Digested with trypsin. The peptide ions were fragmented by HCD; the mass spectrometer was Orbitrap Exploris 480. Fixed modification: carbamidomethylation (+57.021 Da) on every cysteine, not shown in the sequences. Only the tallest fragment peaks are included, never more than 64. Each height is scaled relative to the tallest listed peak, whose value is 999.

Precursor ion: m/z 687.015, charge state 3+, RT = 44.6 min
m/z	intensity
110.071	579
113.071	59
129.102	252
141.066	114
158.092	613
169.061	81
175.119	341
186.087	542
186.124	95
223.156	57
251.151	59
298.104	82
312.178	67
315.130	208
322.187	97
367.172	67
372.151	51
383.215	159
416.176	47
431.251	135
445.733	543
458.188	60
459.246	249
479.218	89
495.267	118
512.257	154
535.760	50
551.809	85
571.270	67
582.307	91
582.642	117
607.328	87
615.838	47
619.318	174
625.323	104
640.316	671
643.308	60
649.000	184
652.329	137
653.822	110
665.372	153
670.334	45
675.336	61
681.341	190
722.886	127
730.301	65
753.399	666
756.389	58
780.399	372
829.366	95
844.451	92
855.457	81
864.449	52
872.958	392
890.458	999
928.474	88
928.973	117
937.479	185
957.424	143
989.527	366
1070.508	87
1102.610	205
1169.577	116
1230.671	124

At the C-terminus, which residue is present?
Arginine, R.

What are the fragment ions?
110.071 is immonium H, 158.092 is a2, 169.061 is b2-NH3, 175.119 is y1, 186.087 is b2, 186.124 is internal GK, 223.156 is internal HI-CO, 251.151 is internal HI, 298.104 is b3-NH3, 312.178 is y2, 315.130 is b3, 372.151 is b4, 383.215 is y3, 416.176 is internal GKDD, 445.733 is y7++, 458.188 is internal DDVQ, 479.218 is b9++, 495.267 is y8++, 512.257 is y4, 535.760 is b10++, 551.809 is y9++, 582.307 is y15+++, 582.642 is y15+++ isotope, 607.328 is y10-NH3++, 615.838 is y10++, 625.323 is y16+++, 640.316 is y5, 649.000 is y17+++, 653.822 is b12++, 665.372 is y11++, 681.341 is prec-NH3+++, 722.886 is y12++, 730.301 is b7, 753.399 is y6, 780.399 is y13++, 829.366 is b8, 844.451 is y14++, 864.449 is y15-NH3++, 872.958 is y15++, 890.458 is y7, 928.474 is y16-H2O++, 928.973 is y16-NH3++, 937.479 is y16++, 957.424 is b9, 989.527 is y8, 1070.508 is b10, 1102.610 is y9, 1169.577 is b11, 1230.671 is y10

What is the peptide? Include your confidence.
NAEGKDDVQLVHIQEAHR
Estimated confidence: 0.99